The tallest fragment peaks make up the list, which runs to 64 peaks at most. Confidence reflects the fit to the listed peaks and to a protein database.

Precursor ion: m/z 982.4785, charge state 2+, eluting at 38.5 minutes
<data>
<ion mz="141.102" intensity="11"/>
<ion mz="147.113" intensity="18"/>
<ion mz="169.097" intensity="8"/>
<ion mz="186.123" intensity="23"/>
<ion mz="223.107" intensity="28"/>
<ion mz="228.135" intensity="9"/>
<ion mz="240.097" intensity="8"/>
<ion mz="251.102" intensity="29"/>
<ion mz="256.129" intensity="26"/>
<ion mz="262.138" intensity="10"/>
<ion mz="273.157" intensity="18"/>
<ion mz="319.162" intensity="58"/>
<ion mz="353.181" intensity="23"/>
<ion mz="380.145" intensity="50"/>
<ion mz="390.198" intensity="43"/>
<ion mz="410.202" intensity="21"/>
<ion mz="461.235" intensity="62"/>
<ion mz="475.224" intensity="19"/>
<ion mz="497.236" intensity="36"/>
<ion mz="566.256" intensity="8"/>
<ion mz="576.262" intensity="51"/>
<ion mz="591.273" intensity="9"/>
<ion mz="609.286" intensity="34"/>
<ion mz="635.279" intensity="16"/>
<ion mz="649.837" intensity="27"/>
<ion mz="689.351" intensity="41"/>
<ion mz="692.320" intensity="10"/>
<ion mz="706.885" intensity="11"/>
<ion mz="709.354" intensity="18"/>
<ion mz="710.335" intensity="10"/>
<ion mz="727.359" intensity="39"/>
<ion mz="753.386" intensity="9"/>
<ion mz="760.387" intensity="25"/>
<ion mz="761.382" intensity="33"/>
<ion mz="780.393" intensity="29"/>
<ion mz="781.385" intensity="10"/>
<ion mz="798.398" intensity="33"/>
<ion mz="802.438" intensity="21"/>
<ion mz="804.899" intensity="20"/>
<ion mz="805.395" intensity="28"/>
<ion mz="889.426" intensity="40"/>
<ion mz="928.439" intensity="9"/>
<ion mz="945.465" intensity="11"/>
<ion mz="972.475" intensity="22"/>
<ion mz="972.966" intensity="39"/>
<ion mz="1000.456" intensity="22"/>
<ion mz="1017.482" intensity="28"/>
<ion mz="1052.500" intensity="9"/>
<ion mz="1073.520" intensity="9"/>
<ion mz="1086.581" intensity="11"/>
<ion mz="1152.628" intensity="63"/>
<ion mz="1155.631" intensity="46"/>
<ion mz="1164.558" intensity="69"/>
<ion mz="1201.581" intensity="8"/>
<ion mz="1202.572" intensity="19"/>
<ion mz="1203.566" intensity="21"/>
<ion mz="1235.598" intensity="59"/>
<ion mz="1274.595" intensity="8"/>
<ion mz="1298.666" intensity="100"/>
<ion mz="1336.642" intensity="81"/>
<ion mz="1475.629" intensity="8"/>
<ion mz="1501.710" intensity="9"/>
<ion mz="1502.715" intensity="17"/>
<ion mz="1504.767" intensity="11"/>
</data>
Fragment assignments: {"y13": 1336.64, "y11": 1164.56, "y5": 461.24, "y12": 1235.60, "y3": 319.16, "y6": 576.26, "y4": 390.20, "y7": 689.35, "y9": 889.43, "y12-H2O^2": 609.29, "y10": 1017.48, "y8": 760.39, "y10-NH3": 1000.46, "y1": 147.11, "y2": 262.14}
Peptide call: (ac)-QIESKTAFQEALDAAGDK [70%]; alternatively QIESK(ac)TAFQEALDAAGDK [20%]
Organism: Homo sapiens | Observed mass: 1962.942 Da

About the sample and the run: This sample is of Homo sapiens origin. Recorded for this sample: run type: fraction series; strain: MHCC97H; material: cells; health: hepatocellular carcinoma; method: Q Exactive, data-dependent LC-MS/MS; fraction: fraction 2. Fragment ions were generated by HCD.